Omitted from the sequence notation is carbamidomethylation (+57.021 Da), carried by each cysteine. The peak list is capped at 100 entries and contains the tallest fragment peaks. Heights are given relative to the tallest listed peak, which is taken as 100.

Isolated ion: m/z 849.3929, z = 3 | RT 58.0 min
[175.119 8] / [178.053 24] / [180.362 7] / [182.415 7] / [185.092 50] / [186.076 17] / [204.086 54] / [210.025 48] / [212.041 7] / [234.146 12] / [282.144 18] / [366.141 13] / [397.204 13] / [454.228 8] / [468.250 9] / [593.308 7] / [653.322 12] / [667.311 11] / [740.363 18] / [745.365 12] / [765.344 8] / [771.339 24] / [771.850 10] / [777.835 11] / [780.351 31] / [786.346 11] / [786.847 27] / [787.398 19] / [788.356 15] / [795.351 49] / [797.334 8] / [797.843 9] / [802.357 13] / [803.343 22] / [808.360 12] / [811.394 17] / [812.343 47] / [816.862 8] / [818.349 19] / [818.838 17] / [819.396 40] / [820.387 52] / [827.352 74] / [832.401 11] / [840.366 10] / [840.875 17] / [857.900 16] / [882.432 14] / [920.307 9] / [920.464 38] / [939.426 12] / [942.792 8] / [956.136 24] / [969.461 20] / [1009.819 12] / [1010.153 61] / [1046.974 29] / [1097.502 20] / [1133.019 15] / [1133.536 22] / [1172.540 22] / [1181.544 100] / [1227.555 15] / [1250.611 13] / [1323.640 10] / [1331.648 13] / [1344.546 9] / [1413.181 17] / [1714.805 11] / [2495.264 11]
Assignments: 185.09 [b2], 234.15 [y2], 282.14 [b3], 397.20 [y3], 454.23 [b5], 468.25 [y4], 653.32 [y7], 740.36 [y8], 780.35 [b16-H2O++], 811.39 [y9], 820.39 [y17-H2O++], 857.90 [y18++], 882.43 [y10], 939.43 [y19++], 969.46 [y11], 1046.97 [y22++], 1097.50 [y23++], 1133.02 [y24++], 1172.54 [y25-H2O++], 1181.54 [y25++], 1227.56 [y13], 1714.81 [y18]
Top candidate: SPPATGSAYGSSQKEESAASGGAAYSK
Reliability: 0.99
Formula: C106H164N30O43
Theoretical neutral mass: 2545.1569 Da
Precursor error: +0.0 ppm
Matched intensity: 35%
Taxon: Mus musculus
Observed mass: 2545.157 Da
Residues whose order the peaks leave open: S1-P2, G6-A8, G10-K14, G21-A23, S26-K27

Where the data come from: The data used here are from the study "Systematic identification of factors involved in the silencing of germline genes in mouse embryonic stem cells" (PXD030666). The sample material stems from Mus musculus. The sample: material: embryonic stem cells; genotype: Usp7 knockout; treatment: anti-USP7 immunoprecipitation; extract: USP7 immunoprecipitate. The digest was prepared with trypsin. Instrument = Q Exactive Plus.